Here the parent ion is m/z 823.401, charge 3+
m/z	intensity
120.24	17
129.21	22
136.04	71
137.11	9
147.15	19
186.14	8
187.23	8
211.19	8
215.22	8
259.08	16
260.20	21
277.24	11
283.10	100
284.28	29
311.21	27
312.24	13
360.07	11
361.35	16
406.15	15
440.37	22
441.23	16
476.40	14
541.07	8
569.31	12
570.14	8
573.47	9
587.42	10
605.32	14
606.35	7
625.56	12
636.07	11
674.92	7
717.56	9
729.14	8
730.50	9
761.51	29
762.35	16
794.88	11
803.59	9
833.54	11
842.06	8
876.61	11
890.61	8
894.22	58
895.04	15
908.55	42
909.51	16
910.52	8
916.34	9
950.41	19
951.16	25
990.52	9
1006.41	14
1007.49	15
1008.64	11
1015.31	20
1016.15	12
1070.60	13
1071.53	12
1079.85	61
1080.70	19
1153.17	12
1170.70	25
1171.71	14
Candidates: {"YFEEISQDTGKYVFGVEDTLK": 0.99}
Formula: C113H166N24O38; Matched intensity: 59%; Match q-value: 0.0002; Neutral mass: 2467.181 Da; Residues the ladder does not order: Y1-F2, S6-D8, T9-K11, G15-V16
Marked peaks:
mz,ion
120.24,F immonium
129.21,y1-H2O
136.04,Y immonium
147.15,y1
260.20,y2
283.10,a2
311.21,b2
361.35,y3
476.40,y4
569.31,b4
587.42,y5-H2O
605.32,y5
606.35,y5 isotope
729.14,y13++
761.51,y7
762.35,y7 isotope
890.61,y8-H2O
894.22,y16++
908.55,y8
909.51,y8 isotope
1007.49,y9
1008.64,y9 isotope
1015.31,y18++
1079.85,y19++
1170.70,y10
1171.71,y10 isotope

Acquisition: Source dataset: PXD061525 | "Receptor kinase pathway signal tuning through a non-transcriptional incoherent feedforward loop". Source organism: Arabidopsis thaliana. Recorded for this sample: treatment: mock; material: seedlings; time: 2 h treatment; extract: anti-GFP immunoprecipitate, MAKR5 gel band 60-100 kDa. The protein sample was treated with trypsin for digestion. The mass spectrometer used for acquisition was Orbitrap Fusion. Fragment tolerance: 0.5 m/z.